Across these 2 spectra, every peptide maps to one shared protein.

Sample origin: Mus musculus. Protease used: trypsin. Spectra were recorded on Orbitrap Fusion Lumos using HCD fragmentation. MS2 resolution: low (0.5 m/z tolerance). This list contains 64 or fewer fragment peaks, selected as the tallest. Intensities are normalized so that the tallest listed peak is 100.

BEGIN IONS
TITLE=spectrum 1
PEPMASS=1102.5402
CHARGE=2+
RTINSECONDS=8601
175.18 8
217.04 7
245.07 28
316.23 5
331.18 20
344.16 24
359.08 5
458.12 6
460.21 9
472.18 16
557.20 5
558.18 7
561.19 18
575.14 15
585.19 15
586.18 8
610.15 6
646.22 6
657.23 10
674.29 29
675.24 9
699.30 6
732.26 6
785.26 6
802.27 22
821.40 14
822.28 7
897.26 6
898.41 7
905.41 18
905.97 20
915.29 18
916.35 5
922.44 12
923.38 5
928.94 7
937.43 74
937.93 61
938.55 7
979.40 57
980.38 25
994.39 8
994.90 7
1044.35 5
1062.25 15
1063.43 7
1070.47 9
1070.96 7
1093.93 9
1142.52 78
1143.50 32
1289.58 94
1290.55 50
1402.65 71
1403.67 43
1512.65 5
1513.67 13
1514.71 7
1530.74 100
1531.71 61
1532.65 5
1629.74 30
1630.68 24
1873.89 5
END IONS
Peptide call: SENPM(ox)VQLFYGTFLTEGVR
How sure: very high
Ion assignments: 175.18 y1 | 217.04 b2 | 331.18 y3 | 460.21 y4 | 557.20 b5-H2O | 558.18 b5-NH3 | 561.19 y5 | 575.14 b5 | 646.22 a6 | 657.23 b6-NH3 | 674.29 y6 or b6 | 785.26 b7-NH3 | 802.27 b7 | 821.40 y7 | 822.28 y7 isotope | 897.26 b8-H2O | 898.41 b8-NH3 | 905.41 y8-NH3 | 915.29 b8 | 916.35 b8 isotope | 922.44 y8 | 923.38 y8 isotope | 937.43 y16++ | 979.40 y9 | 980.38 y9 isotope | 994.39 y17++ | 1044.35 b9-H2O | 1142.52 y10 | 1143.50 y10 isotope | 1289.58 y11 | 1290.55 y11 isotope | 1402.65 y12 | 1403.67 y12 isotope | 1513.67 y13-NH3 or b13-NH3 | 1530.74 y13 | 1531.71 y13 isotope | 1629.74 y14 | 1630.68 y14 isotope

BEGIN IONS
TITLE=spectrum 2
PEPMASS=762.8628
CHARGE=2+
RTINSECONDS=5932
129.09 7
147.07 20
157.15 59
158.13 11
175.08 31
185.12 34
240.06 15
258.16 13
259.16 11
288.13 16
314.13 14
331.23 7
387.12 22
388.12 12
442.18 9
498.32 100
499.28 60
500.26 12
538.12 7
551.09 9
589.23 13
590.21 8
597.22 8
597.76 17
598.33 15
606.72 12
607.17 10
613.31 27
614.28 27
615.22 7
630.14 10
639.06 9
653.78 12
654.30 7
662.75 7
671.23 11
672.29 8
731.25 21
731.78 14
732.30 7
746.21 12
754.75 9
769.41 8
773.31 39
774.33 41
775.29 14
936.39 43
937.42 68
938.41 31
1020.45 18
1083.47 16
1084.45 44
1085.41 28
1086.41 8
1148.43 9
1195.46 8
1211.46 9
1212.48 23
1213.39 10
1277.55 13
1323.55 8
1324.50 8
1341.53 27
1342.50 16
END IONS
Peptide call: AIEQM(ox)YC(cam)DPLLR
How sure: very high
Ion assignments: 157.15 a2 | 175.08 y1 | 185.12 b2 | 288.13 y2 | 314.13 b3 | 387.12 y6++ | 442.18 b4 | 498.32 y4 | 589.23 b5 | 597.22 y9-H2O++ | 606.72 y9++ | 613.31 y5 | 671.23 y10++ | 773.31 y6 | 936.39 y7 | 1083.47 y8 | 1211.46 y9 | 1323.55 y10-NH3 | 1324.50 y10-NH3 isotope

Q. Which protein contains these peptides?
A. Ubiquitin carboxyl-terminal hydrolase 28 (Usp28, Q5I043).

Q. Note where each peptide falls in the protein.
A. SENPMVQLFYGTFLTEGVR (285-303), AIEQMYCDPLLR (574-585).

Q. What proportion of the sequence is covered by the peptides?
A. Residue count: 31 covered of 1051 total (3%).